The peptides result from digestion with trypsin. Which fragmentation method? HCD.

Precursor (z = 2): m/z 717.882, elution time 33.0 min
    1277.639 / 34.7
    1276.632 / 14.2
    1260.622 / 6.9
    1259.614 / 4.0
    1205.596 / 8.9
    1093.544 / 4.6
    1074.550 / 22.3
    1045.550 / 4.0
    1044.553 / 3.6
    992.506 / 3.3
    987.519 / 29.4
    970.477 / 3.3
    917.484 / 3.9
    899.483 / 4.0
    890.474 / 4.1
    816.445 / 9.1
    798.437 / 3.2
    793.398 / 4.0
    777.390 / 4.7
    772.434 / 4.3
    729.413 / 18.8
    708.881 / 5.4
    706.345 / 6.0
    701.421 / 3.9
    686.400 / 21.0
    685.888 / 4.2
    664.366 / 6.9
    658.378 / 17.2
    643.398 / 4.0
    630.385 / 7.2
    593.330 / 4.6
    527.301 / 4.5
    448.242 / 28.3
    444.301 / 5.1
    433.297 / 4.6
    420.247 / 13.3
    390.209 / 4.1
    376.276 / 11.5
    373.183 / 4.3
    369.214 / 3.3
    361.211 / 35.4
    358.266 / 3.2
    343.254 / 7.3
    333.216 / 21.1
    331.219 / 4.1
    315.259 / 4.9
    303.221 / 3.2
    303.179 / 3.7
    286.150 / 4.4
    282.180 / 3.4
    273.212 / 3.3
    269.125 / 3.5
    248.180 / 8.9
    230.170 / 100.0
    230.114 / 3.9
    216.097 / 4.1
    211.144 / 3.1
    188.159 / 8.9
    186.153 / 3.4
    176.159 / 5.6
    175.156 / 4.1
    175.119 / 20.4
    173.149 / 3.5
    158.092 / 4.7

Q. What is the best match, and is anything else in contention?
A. [+229.1629]-MSPLASTQSQR, confident, 99%

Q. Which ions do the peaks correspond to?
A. 230.170 is intact tag, 361.211 is b1, 987.519 is y9, 448.242 is b2, 1074.550 is y10, 333.216 is a1, 175.119 is y1, 729.413 is b5, 658.378 is b4, 420.247 is a2, 816.445 is b6, 630.385 is a4, 706.345 is y6, 708.881 is precursor-H2O++, 158.092 is y1-NH3, 777.390 is y7, 286.150 is y2-NH3, 373.183 is y3-NH3, 216.097 is int QS, 390.209 is y3, 890.474 is y8, 1045.550 is b8, 899.483 is b7-H2O, 917.484 is b7, 701.421 is a5, 230.114 is int TQ, 303.179 is y2, 282.180 is int PLA, 369.214 is int SPLA, 798.437 is b6-H2O, 211.144 is int PL
Probably mixed in: [+229.1629]-LTAQEAC[+57.0215]GK[+229.1629], charge 2, m/z 718.40; its peaks: 376.276 is y1, 433.297 is y2, 444.301 is b2, 593.330 is y3, 643.398 is b4, 664.366 is y4, 772.434 is b5, 992.506 is y7, 1093.544 is y8